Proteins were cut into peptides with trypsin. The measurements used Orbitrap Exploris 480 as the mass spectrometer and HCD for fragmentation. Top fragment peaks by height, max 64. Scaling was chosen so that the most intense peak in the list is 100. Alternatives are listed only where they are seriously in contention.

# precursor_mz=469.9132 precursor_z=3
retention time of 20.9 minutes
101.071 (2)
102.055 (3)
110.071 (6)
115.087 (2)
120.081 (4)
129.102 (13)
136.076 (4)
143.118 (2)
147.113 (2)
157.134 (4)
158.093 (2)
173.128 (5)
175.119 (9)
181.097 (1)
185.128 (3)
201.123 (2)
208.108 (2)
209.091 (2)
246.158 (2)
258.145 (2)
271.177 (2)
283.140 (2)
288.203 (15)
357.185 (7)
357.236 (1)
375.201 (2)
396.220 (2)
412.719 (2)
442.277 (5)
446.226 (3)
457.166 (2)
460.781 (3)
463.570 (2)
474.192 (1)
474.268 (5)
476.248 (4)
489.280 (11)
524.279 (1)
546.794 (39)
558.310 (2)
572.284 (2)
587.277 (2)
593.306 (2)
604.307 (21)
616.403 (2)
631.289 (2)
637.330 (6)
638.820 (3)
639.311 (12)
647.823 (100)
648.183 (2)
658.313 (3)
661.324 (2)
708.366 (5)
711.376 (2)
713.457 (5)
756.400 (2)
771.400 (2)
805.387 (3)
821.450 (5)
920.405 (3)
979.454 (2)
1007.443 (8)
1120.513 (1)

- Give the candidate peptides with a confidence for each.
  1) ISDDRIAYGEIR (almost certain)

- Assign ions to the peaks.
  175.119 y(1), 288.203 y(2), 474.268 y(4), 637.330 y(5), 708.366 y(6), 821.450 y(7), 489.280 y(8)(2+), 546.794 y(9)(2+), 604.307 y(10)(2+), 647.823 y(11)(2+), 201.123 b(2), 587.277 b(5), 771.400 b(7), 158.093 y(1)-NH3, 271.177 y(2)-NH3, 638.820 y(11)-H2O(2+), 639.311 y(11)-NH3(2+), 173.128 a(2), 157.134 int(IA-CO), 185.128 int(IA), 474.192 int(SDDR), 102.055 imm E, 136.076 imm Y

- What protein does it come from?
  peptidoglycan glycosyltransferase (Amuc_0177, B2ULX7), residues 566 to 577.